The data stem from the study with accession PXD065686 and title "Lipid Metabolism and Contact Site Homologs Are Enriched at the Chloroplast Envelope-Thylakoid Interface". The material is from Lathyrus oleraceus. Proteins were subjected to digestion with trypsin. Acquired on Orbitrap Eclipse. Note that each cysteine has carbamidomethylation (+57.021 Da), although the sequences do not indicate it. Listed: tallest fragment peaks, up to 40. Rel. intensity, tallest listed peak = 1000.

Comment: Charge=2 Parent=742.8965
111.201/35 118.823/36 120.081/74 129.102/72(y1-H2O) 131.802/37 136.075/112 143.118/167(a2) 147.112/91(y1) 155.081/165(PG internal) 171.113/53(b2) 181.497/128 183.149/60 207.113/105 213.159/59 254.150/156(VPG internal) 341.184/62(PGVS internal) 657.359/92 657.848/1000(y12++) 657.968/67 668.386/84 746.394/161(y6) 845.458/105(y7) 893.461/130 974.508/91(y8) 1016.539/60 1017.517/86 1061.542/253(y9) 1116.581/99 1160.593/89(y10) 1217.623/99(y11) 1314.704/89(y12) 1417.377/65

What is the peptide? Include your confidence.
AVPGVSQ(deam)VVEEIEK (0.99)

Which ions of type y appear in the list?
y1, y6, y7, y8, y9, y10, y11 and y12.

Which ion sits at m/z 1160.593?
The signal at m/z 1160.593 corresponds to y10, namely the last 10 residues (VSQVVEEIEK), charge 1+.

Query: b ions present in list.
b2.

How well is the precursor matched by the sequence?
The mass error is +1.0 ppm, as the calculated m/z is 742.8958.